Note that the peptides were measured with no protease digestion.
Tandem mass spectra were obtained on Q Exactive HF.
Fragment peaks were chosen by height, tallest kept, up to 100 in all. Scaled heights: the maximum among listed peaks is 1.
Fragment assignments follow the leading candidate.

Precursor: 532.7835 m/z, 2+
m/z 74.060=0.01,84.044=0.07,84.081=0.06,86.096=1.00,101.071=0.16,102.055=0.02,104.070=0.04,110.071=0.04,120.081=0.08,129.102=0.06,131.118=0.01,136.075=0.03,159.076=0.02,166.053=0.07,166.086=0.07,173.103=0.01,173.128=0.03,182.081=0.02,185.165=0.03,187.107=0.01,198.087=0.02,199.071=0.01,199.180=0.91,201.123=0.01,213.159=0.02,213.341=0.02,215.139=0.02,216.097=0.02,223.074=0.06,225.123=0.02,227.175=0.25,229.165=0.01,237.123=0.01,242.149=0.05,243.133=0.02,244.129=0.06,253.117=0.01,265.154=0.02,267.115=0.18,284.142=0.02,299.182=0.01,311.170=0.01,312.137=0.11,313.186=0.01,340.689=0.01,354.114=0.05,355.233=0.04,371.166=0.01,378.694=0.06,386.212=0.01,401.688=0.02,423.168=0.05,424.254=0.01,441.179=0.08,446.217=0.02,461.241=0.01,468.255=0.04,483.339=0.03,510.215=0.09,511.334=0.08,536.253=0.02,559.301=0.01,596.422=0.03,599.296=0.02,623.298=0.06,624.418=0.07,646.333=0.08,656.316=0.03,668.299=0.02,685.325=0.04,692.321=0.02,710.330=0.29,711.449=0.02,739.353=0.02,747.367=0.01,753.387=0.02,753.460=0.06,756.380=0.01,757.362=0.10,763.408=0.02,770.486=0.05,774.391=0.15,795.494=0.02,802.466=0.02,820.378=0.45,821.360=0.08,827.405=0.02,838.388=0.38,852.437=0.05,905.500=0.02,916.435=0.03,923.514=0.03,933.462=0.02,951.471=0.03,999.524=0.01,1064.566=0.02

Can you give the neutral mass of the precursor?
In daltons, 1063.552, from (m/z − 1.00728) × 2.

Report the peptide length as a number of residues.
9 residues in total.

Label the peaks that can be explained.
84.044 is imm Q-NH3; 86.096 is imm L/I; 101.071 is imm Q; 102.055 is y1-CH4SO; 159.076 is y2-CH4SO; 166.053 is y1; 173.128 is int(SI-CO); 198.087 is int(QS-H2O); 199.180 is a2; 201.123 is int(SI); 216.097 is int(QS); 223.074 is y2; 227.175 is b2; 242.149 is int(IQ); 354.114 is y3; 355.233 is b3; 424.254 is b4-H2O; 446.217 is y4-CH4SO; 510.215 is y4; 559.301 is y5-CH4SO; 623.298 is y5; 646.333 is y6-CH4SO; 692.321 is y6-H2O; 710.330 is y6; 711.449 is b6; 774.391 is y7-CH4SO; 820.378 is y7-H2O; 821.360 is y7-NH3; 838.388 is y7; 933.462 is y8-H2O; 951.471 is y8

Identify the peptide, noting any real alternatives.
IIQSIRMGM[Oxidation] [high]

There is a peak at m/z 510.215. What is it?
The peak at m/z 510.215 is the ion y4, which here means the last 4 residues (RMGM), charge 1+.